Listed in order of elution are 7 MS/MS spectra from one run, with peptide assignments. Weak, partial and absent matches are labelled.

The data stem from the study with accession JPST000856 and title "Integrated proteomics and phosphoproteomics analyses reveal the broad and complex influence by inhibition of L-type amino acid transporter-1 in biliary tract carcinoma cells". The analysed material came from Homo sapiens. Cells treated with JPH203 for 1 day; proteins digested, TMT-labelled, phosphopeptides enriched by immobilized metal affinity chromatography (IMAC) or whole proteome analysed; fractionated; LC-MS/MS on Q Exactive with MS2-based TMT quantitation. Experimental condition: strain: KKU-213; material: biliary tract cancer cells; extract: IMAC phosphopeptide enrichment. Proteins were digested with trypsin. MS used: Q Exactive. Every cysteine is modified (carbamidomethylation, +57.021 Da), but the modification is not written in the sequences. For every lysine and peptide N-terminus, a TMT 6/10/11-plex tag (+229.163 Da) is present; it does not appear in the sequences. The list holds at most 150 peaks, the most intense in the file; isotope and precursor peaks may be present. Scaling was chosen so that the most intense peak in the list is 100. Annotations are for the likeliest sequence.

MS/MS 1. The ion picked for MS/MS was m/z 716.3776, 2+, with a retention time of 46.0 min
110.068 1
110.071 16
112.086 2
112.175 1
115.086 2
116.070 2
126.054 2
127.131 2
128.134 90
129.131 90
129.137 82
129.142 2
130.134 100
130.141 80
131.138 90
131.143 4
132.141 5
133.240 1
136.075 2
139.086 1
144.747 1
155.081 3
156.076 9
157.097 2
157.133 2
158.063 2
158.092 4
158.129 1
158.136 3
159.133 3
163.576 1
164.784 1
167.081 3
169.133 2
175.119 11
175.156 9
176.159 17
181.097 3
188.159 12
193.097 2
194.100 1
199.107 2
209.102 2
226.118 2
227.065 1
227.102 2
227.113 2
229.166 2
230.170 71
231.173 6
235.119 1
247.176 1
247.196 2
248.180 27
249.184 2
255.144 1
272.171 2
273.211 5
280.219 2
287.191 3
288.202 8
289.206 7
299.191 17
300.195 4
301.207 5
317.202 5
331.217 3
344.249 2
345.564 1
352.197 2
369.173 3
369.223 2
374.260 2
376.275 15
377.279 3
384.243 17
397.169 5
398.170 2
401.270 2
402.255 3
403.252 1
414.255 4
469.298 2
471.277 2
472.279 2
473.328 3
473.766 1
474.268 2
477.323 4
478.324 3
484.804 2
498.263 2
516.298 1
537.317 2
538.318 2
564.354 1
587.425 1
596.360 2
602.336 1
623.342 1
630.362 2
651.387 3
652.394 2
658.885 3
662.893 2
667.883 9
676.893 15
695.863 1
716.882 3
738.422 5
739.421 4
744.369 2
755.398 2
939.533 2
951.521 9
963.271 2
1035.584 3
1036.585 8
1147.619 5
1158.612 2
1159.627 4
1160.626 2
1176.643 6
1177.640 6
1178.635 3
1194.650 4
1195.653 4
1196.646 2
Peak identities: 376.28: y1 +K | 477.32: y2 +T | 564.35: y3 +S | 651.39: y4 +S | 738.42: y5 +S | 1035.58: y8 +PSL | 397.17: b1 +S(+79.97) | 596.36: b4-H3PO4 | 369.17: a1 | 230.17: intact tag | 127.13: tag reporter | 128.13: tag reporter | 129.13: tag reporter | 129.14: tag reporter | 129.14: tag reporter | 130.13: tag reporter | 130.14: tag reporter | 131.14: tag reporter | 131.14: tag reporter | 132.14: tag reporter iso1 | 231.17: intact tag iso1 | 377.28: y1 iso1 | 398.17: b1 iso1 | 652.39: y4 iso1 | 739.42: y5 iso1
Candidate sequences:
* S(+79.97)PSLSSSTK (prob. 0.85)
* something unlisted (prob. 0.15)
Share of listed intensity explained: 63% | Species: Homo sapiens

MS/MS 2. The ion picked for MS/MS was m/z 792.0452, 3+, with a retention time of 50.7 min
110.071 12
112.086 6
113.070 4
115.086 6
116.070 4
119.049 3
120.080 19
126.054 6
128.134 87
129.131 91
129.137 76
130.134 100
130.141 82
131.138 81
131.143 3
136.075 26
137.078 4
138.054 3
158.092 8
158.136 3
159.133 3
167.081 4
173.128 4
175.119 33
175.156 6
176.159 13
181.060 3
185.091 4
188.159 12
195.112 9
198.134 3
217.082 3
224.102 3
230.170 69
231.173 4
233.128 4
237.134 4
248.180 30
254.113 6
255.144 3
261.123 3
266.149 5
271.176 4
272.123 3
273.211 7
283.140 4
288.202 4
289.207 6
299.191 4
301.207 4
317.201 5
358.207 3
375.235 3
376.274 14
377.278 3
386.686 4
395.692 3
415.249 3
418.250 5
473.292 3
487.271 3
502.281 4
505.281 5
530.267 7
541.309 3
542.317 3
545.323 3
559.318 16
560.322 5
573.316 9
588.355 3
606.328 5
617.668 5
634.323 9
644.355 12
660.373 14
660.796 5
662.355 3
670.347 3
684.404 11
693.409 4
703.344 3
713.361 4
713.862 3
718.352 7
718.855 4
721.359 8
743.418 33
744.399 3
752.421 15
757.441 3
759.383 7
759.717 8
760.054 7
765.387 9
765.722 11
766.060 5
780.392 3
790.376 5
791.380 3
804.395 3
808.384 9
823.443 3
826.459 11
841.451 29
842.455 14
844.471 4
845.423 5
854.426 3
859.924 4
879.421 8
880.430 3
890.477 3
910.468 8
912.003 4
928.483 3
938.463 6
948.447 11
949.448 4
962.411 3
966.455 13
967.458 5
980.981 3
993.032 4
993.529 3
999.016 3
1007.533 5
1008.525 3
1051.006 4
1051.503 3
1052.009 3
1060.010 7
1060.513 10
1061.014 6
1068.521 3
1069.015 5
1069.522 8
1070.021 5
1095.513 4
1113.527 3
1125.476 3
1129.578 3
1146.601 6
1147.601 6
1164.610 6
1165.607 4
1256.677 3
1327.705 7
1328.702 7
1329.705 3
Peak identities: 175.12: y1 +R | 288.20: y2 +L | 375.24: y3 +S | 559.32: y5 +PS | 744.40: y7 +GQ | 841.45: y8 +P | 317.20: b1 +S | 418.25: b2 +T | 505.28: b3 +S | 634.32: b4 +E | 721.36: b5 +S | 808.38: b6 +S | 879.42: b7 +A | 966.46: b8 +S | 1113.53: b9 +F | 158.09: y1-NH3 | 271.18: y2-NH3 | 358.21: y3-NH3 | 541.31: y5-H2O | 670.35: y6-NH3 | 823.44: y8-H2O | 910.47: y9-H3PO4 | 487.27: b3-H2O | 703.34: b5-H2O | 790.38: b6-H2O | 948.45: b8-H2O | 1095.51: b9-H2O | 718.35: b12-H3PO4++ | 289.21: a1 | 606.33: a4 | 780.39: a6 | 938.46: a8 | 759.38: parent-H3PO4+++ | 254.11: PSS-H2O internal | 272.12: PSS internal | 283.14: PGQ internal | 112.09: Imm-R-NH3 | 120.08: Imm-F | 230.17: intact tag | 128.13: tag reporter | 129.13: tag reporter | 129.14: tag reporter | 130.13: tag reporter | 130.14: tag reporter | 131.14: tag reporter | 131.14: tag reporter | 231.17: intact tag iso1 | 560.32: y5 iso1 | 718.86: b12-H3PO4++ iso1 | 759.72: parent-H3PO4+++ iso1 | 760.05: parent-H3PO4+++ iso2 | 791.38: b6-H2O iso1 | 842.46: y8 iso1 | 880.43: b7 iso1 | 949.45: b8-H2O iso1 | 967.46: b8 iso1
Candidate sequences:
* STSESSASFPRS(+79.97)PGQPSSLR (prob. 0.75)
* STSESSAS(+79.97)FPRSPGQPSSLR (prob. 0.25)
Species: Homo sapiens

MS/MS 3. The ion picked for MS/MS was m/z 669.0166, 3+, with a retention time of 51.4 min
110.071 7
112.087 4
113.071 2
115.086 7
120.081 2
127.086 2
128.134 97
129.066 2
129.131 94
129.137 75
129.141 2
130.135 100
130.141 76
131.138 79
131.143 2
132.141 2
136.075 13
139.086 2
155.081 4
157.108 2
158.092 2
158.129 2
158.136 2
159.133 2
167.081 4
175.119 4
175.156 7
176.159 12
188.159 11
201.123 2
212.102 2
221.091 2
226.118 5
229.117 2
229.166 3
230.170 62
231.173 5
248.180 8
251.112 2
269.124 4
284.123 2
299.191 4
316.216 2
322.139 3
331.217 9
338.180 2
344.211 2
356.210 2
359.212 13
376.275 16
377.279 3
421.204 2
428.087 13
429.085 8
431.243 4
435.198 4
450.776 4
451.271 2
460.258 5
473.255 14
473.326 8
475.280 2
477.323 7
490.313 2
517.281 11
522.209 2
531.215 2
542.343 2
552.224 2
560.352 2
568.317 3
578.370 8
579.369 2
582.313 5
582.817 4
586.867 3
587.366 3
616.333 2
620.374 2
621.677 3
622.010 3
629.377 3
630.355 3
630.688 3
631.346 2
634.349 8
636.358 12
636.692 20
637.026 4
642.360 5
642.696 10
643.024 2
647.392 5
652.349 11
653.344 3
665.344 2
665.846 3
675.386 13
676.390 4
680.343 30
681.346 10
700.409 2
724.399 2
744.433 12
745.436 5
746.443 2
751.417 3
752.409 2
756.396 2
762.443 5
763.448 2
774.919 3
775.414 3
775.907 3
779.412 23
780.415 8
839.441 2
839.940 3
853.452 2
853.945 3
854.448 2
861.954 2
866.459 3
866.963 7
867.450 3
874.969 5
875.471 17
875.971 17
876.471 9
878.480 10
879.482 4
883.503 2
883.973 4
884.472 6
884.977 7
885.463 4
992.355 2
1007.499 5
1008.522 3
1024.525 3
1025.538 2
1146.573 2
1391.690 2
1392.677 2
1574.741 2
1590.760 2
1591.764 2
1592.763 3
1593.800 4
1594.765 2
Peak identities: 376.28: y1 +K | 477.32: y2 +T | 578.37: y3 +T | 359.21: b1 +E | 460.26: b2 +T | 517.28: b3 +G | 680.34: b4 +Y | 779.41: b5 +V | 878.48: b6 +V | 582.31: b8++ +ER | 647.39: y4-H3PO4 | 450.78: y6-H3PO4++ | 331.22: a1 | 652.35: a4 | 751.42: a5 | 636.36: parent-H3PO4+++ | 322.14: TGY internal | 421.20: TGYV internal | 522.21: RPS(+79.97)T internal | 112.09: Imm-R-NH3 | 136.08: Imm-Y | 230.17: intact tag | 128.13: tag reporter | 129.13: tag reporter | 129.14: tag reporter | 129.14: tag reporter | 130.14: tag reporter | 130.14: tag reporter | 131.14: tag reporter | 131.14: tag reporter | 132.14: tag reporter iso1 | 231.17: intact tag iso1 | 377.28: y1 iso1 | 579.37: y3 iso1 | 582.82: b8++ iso1 | 636.69: parent-H3PO4+++ iso1 | 637.03: parent-H3PO4+++ iso2 | 681.35: b4 iso1 | 780.42: b5 iso1 | 879.48: b6 iso1
Candidate sequences:
* ETGYVVERPS(+79.97)TTK (prob. 0.98)
Share of listed intensity explained: 66% | Species: Homo sapiens

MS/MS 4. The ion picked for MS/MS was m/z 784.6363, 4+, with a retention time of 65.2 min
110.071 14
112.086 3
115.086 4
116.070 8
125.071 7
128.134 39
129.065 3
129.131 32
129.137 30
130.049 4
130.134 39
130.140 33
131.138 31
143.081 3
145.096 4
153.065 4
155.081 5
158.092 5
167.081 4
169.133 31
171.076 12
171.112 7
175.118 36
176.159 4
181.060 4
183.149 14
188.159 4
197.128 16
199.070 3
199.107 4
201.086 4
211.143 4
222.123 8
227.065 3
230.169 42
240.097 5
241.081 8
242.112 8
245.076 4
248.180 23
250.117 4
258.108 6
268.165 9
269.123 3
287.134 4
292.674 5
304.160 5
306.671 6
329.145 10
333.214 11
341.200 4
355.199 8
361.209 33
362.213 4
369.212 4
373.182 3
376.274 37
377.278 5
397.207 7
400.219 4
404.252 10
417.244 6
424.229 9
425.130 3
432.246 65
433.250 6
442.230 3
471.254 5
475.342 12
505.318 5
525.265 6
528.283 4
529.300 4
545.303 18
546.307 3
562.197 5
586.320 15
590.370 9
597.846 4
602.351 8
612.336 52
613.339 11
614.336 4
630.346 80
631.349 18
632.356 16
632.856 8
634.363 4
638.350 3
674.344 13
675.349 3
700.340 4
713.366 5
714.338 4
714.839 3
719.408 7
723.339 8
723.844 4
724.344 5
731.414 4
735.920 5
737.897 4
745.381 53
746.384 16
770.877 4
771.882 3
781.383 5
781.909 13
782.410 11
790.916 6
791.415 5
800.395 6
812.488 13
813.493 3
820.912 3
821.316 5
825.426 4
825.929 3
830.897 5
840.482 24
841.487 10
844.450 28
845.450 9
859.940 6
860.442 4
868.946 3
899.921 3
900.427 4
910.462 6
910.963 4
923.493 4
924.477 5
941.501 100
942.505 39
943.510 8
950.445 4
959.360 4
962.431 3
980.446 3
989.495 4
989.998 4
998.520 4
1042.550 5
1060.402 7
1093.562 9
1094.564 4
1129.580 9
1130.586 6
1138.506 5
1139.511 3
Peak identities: 175.12: y1 +R | 304.16: y2 +E | 417.24: y3 +I | 545.30: y4 +Q | 674.34: y5 +E | 745.38: y6 +A | 844.45: y7 +V | 941.50: y8 +P | 471.25: y8++ | 1042.55: y9 +T | 1129.58: y10 +S | 361.21: b1 +M | 432.25: b2 +A | 529.30: b3 +P | 630.35: b4 +T | 840.48: b6 +PI | 597.85: b9++ +PTR | 830.90: b13++ | 158.09: y1-NH3 | 287.13: y2-NH3 | 400.22: y3-NH3 | 923.49: y8-H2O | 924.48: y8-NH3 | 612.34: b4-H2O | 781.91: b13-H3PO4++ | 825.43: b14-H3PO4++ | 868.95: b15-H3PO4++ | 333.21: a1 | 404.25: a2 | 602.35: a4 | 812.49: a6 | 169.13: PV-CO internal | 171.11: VA internal | 183.15: PI-CO internal | 197.13: PV internal | 199.11: PT internal | 201.09: AE internal | 211.14: PI internal | 240.10: EQ-H2O internal | 258.11: EQ internal | 268.17: PVA internal | 329.15: AEQ internal | 369.21: TPVA internal | 397.21: PVAE internal | 442.23: AEQI internal | 525.27: PVAEQ internal | 638.35: PVAEQI internal | 112.09: Imm-R-NH3 | 230.17: intact tag | 128.13: tag reporter | 129.13: tag reporter | 129.14: tag reporter | 130.13: tag reporter | 130.14: tag reporter | 131.14: tag reporter | 362.21: b1 iso1 | 433.25: b2 iso1 | 546.31: y4 iso1 | 613.34: b4-H2O iso1 | 631.35: b4 iso1 | 675.35: y5 iso1 | 746.38: y6 iso1 | 782.41: b13-H3PO4++ iso1 | 813.49: a6 iso1 | 825.93: b14-H3PO4++ iso1 | 841.49: b6 iso1 | 845.45: y7 iso1 | 942.51: y8 iso1 | 943.51: y8 iso2 | 1130.59: y10 iso1
Candidate sequences:
* MAPTPIPTRS(+79.97)PSDSSTASTPVAEQIER (prob. 0.75)
* MAPTPIPTRSPS(+79.97)DSSTASTPVAEQIER (prob. 0.15)
Species: Homo sapiens

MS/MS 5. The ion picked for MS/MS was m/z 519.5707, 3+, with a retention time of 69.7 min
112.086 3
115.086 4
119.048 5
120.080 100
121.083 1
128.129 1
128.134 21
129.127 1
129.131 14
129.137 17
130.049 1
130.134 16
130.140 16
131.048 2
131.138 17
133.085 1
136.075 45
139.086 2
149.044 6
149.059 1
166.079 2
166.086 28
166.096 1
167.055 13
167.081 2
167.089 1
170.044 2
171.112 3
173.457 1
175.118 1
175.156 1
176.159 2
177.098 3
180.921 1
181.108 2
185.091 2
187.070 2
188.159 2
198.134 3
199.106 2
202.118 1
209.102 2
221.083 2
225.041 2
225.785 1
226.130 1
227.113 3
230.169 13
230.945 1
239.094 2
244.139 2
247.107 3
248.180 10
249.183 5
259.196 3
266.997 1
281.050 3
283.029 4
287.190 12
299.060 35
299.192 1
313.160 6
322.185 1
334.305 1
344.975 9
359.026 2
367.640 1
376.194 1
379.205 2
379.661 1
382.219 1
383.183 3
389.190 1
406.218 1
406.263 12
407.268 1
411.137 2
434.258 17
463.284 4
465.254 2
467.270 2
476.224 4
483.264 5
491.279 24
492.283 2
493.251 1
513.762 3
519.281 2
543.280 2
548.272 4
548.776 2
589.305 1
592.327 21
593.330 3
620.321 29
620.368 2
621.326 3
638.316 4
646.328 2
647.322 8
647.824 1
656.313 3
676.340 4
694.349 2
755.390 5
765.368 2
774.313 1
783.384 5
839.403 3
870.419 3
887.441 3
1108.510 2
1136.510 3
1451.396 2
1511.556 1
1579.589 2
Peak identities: 166.09: y1 +F | 774.31: y6 | 287.19: b1 +G | 434.26: b2 +F | 491.28: b3 +G | 620.32: b4 +E | 783.38: b5 +Y | 870.42: b6 +S | 513.76: b7++ +R | 589.31: y5-H3PO4 | 676.34: y6-H3PO4 | 839.40: y7-H3PO4 | 765.37: b5-H2O | 548.27: b8-H3PO4++ | 647.32: b10-H3PO4++ | 259.20: a1 | 406.26: a2 | 463.28: a3 | 592.33: a4 | 755.39: a5 | 171.11: PT-CO internal | 187.07: GE internal | 199.11: PT internal | 226.13: SR-H2O internal | 244.14: SR internal | 411.14: SRS(+79.97) internal | 112.09: Imm-R-NH3 | 120.08: Imm-F | 136.08: Imm-Y | 230.17: intact tag | 128.13: tag reporter | 128.13: tag reporter | 129.13: tag reporter | 129.13: tag reporter | 129.14: tag reporter | 130.13: tag reporter | 130.14: tag reporter | 131.14: tag reporter | 121.08: Imm-F iso1 | 407.27: a2 iso1 | 492.28: b3 iso1 | 548.78: b8-H3PO4++ iso1 | 593.33: a4 iso1 | 621.33: b4 iso1 | 647.82: b10-H3PO4++ iso1
Candidate sequences:
* GFGEYSRS(+79.97)PTF (prob. 0.95)
Share of listed intensity explained: 69% | Species: Homo sapiens

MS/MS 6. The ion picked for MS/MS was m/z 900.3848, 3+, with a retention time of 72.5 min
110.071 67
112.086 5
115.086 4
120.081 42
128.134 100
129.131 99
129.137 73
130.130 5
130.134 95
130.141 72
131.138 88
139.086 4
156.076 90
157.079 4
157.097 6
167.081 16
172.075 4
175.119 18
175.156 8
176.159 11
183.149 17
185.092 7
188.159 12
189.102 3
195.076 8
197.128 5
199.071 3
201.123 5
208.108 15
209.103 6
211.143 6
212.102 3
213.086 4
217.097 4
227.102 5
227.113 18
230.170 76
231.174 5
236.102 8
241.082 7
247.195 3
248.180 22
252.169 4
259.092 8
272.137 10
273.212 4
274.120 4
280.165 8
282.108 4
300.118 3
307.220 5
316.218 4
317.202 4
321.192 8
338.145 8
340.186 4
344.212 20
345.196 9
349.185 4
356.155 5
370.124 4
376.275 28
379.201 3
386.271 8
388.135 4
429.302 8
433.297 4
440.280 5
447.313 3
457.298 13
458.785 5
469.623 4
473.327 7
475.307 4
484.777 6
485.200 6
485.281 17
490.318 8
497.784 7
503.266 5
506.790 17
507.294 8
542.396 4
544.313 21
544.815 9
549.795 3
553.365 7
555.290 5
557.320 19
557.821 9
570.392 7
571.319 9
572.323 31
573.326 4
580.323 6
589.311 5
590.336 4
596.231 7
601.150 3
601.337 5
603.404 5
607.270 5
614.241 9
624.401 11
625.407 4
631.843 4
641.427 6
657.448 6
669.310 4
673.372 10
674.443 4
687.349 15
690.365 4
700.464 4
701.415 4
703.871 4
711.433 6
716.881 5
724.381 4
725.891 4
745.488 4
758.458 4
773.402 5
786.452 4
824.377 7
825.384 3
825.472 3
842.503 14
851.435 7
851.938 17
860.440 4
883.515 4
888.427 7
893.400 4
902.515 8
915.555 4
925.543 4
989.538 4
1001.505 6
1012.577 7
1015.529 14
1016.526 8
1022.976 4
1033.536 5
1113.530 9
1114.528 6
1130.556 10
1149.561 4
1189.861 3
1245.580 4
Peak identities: 156.08: y1 +H | 227.11: y2 +A | 356.16: y3 +E | 485.20: y4 +E | 614.24: y5 +E | 824.38: y7 +PI | 386.27: b1 +R | 570.39: b3 +AL | 641.43: b4 +A | 842.50: b6 +SN | 209.10: y2-H2O | 338.15: y3-H2O | 596.23: y5-H2O | 893.40: y8-H3PO4 | 440.28: b2-NH3 | 553.37: b3-NH3 | 624.40: b4-NH3 | 711.43: b5-NH3 | 825.47: b6-NH3 | 925.54: b7-H2O | 1012.58: b8-H3PO4 | 506.79: b8-H3PO4++ | 580.32: b9-H3PO4++ | 725.89: b12-H3PO4++ | 542.40: a3 | 340.19: PIE internal | 370.12: EEE-H2O internal | 388.14: EEE internal | 669.31: PIEEEA internal | 110.07: Imm-H | 112.09: Imm-R-NH3 | 120.08: Imm-F | 230.17: intact tag | 128.13: tag reporter | 129.13: tag reporter | 129.14: tag reporter | 130.13: tag reporter | 130.13: tag reporter | 130.14: tag reporter | 131.14: tag reporter | 157.08: y1 iso1 | 231.17: intact tag iso1 | 507.29: b8-H3PO4++ iso1 | 625.41: b4-NH3 iso1 | 825.38: y7 iso1
Candidate sequences:
* RALASNTS(+79.97)FFSGCS(+79.97)PIEEEAH (prob. 0.70)
* RALASNTS(+79.97)FFS(+79.97)GCSPIEEEAH (prob. 0.15)
* RALASNT(+79.97)SFFSGCS(+79.97)PIEEEAH (prob. 0.15)

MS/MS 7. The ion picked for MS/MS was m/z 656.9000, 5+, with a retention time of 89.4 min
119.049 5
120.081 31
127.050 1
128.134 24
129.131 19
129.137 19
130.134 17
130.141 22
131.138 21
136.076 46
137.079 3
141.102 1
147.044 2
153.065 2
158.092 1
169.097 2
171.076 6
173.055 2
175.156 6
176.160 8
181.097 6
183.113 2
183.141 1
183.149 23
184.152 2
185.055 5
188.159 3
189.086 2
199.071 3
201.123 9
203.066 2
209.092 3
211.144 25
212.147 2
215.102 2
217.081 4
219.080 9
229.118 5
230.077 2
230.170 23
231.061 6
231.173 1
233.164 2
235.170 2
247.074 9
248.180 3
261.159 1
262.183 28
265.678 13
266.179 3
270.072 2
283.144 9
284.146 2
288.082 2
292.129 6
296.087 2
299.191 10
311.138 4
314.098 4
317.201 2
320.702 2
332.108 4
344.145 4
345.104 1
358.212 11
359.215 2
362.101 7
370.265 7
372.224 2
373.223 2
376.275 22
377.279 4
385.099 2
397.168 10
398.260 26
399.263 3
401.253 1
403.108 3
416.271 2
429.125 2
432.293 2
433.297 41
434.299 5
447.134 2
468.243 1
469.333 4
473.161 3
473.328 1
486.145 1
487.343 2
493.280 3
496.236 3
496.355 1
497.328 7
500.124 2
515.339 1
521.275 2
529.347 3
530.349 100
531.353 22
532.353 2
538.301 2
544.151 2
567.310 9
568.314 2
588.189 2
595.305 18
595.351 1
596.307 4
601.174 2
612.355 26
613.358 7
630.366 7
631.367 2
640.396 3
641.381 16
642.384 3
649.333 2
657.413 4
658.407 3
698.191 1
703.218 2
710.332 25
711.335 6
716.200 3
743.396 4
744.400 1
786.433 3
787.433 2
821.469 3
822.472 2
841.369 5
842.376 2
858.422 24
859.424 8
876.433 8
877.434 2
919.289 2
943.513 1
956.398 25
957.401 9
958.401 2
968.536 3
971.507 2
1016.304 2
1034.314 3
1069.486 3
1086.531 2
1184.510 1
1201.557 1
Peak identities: 376.28: y1 +K | 433.30: y2 +G | 530.35: y3 +P | 265.68: y3++ | 821.47: y5 +YQ | 968.54: y6 +F | 397.17: b1 +S(+79.97) | 496.24: b2 +V | 595.31: b3 +V | 710.33: b4 +D | 841.37: b5 +M | 956.40: b6 +D | 1069.49: b7 +L | 1184.51: b8 +D | 416.27: y2-NH3 | 640.40: y4-H2O | 641.38: y4-NH3 | 398.26: b2-H3PO4 | 497.33: b3-H3PO4 | 612.36: b4-H3PO4 | 743.40: b5-H3PO4 | 858.42: b6-H3PO4 | 971.51: b7-H3PO4 | 1086.53: b8-H3PO4 | 1201.56: b9-H3PO4 | 468.24: a2 | 567.31: a3 | 141.10: AP-CO internal | 169.10: AP internal | 173.06: DG internal | 183.15: PL-CO internal | 189.09: DT-CO internal | 199.07: DT-H2O internal | 201.12: DL-CO internal | 203.07: DD-CO internal | 211.14: PL internal | 215.10: VD internal | 217.08: DT internal | 219.08: DM-CO internal | 229.12: DL internal | 230.08: DN internal | 231.06: DD internal | 233.16: LF-CO internal | 247.07: DM internal | 261.16: LF internal | 283.14: FY-CO internal | 288.08: DDG internal | 292.13: YQ internal | 311.14: FY internal | 314.10: DDT-H2O internal | 332.11: DDT internal | 344.15: DLD internal | 345.10: DDN internal | 358.21: PLF internal | 362.10: DMD internal | 403.11: DDGD internal | 447.13: DDTD internal | 521.28: PLFY internal | 649.33: PLFYQ internal | 120.08: Imm-F | 136.08: Imm-Y | 230.17: intact tag | 128.13: tag reporter | 129.13: tag reporter | 129.14: tag reporter | 130.13: tag reporter | 130.14: tag reporter | 131.14: tag reporter | 137.08: Imm-Y iso1 | 184.15: PL-CO internal iso1 | 212.15: PL internal iso1 | 231.17: intact tag iso1 | 266.18: y3++ iso1 | 284.15: FY-CO internal iso1 | 359.22: PLF internal iso1 | 377.28: y1 iso1 | 399.26: b2-H3PO4 iso1 | 434.30: y2 iso1 | 531.35: y3 iso1 | 532.35: y3 iso2 | 568.31: a3 iso1 | 596.31: b3 iso1 | 613.36: b4-H3PO4 iso1 | 642.38: y4-NH3 iso1 | 711.34: b4 iso1 | 744.40: b5-H3PO4 iso1 | 822.47: y5 iso1 | 842.38: b5 iso1 | 859.42: b6-H3PO4 iso1 | 957.40: b6 iso1 | 958.40: b6 iso2
Candidate sequences:
* S(+79.97)VVDMDLDDTDDGDDNAPLFYQPGK (prob. 0.99)
Share of listed intensity explained: 82% | Species: Homo sapiens